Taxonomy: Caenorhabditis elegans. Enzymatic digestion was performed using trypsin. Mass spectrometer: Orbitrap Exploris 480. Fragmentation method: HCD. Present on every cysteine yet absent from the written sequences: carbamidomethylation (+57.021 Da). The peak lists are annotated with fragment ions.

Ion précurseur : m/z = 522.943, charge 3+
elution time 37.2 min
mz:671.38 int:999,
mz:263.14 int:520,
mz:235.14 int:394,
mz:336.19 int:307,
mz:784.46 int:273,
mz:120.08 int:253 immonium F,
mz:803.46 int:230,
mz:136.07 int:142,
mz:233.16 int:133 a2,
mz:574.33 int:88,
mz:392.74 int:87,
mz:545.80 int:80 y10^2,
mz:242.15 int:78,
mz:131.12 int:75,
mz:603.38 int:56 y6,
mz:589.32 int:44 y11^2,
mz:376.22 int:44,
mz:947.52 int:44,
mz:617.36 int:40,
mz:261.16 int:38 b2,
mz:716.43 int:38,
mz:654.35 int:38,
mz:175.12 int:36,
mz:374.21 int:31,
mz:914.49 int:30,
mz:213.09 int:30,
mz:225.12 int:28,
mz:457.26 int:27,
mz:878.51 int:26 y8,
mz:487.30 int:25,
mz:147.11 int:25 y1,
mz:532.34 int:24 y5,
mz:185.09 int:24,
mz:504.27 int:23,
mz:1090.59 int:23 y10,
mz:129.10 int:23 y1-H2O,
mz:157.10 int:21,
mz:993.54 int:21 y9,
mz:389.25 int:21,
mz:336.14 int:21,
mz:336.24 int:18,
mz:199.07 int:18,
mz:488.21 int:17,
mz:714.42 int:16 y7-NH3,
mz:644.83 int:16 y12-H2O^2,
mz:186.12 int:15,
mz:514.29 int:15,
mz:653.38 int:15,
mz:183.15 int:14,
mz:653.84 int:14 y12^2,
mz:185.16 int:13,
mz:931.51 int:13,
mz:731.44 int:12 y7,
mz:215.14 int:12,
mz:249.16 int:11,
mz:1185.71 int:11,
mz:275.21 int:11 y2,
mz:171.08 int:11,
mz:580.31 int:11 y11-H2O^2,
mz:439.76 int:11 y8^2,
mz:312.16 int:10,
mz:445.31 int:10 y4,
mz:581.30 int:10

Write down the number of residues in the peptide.
It has 14 residues.

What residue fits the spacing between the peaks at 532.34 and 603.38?
The gap equals 71.04 and corresponds to alanine (A), which has a residue mass of 71.04.

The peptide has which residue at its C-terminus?
It is lysine (K).

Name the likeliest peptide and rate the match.
FLESPDFQASIGKK
Chance of being right: 0.99
Alternatives: none in contention

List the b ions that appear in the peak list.
b2.

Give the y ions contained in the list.
y1, y2, y4, y5, y6, y7, y8, y9, y10, y11 and y12.

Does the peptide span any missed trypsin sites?
n = 1; after K13.

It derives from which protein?
Serine/threonine-protein phosphatase 2A regulatory subunit pptr-1 (pptr-1, O18178), residues 186 to 199.